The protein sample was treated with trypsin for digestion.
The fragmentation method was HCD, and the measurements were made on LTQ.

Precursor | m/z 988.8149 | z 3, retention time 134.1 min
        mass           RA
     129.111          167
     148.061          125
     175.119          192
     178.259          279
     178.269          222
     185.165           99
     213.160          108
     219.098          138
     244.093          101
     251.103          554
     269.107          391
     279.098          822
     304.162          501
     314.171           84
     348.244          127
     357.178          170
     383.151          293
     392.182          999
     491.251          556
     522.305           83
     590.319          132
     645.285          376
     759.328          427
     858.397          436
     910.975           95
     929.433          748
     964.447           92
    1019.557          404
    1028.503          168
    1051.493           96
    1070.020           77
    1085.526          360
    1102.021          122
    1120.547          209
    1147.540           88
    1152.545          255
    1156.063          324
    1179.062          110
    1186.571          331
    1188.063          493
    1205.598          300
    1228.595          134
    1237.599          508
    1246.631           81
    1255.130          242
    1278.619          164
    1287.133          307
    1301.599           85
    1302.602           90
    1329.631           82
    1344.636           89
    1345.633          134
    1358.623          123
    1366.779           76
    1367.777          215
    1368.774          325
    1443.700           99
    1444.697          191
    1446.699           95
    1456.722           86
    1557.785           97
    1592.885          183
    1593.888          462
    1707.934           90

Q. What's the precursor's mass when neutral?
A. Take the m/z, subtract 1.00728, multiply what remains by 3, and you get 2963.423 Da.

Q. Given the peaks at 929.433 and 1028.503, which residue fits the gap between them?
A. Taking the difference yields 99.070, in agreement with valine (V), residue mass 99.068.

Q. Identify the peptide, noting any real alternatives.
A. DYIVVATTRPETM(+15.99)LGDTGVAVNPEDER, confident

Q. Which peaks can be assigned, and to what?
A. 175.119 y1, 185.165 IV-CO internal, 213.160 IV internal, 251.103 a2, 279.098 b2, 304.162 y2, 392.182 b3, 491.251 b4, 590.319 b5, 645.285 y5, 759.328 y6, 858.397 y7, 929.433 y8, 964.447 y18-H2O(2+), 1019.557 b9, 1028.503 y9, 1051.493 y19(2+), 1070.020 y20-CH4SO(2+), 1085.526 y10, 1102.021 y20(2+), 1120.547 y21-CH4SO(2+), 1152.545 y21(2+), 1156.063 y22-CH4SO(2+), 1179.062 y22-H2O(2+), 1186.571 y11, 1188.063 y22(2+), 1205.598 y23-CH4SO(2+), 1228.595 y23-H2O(2+), 1237.599 y23(2+), 1255.130 y24-CH4SO(2+), 1278.619 y24-NH3(2+), 1287.133 y24(2+), 1301.599 y12, 1302.602 y12 isotope, 1358.623 y13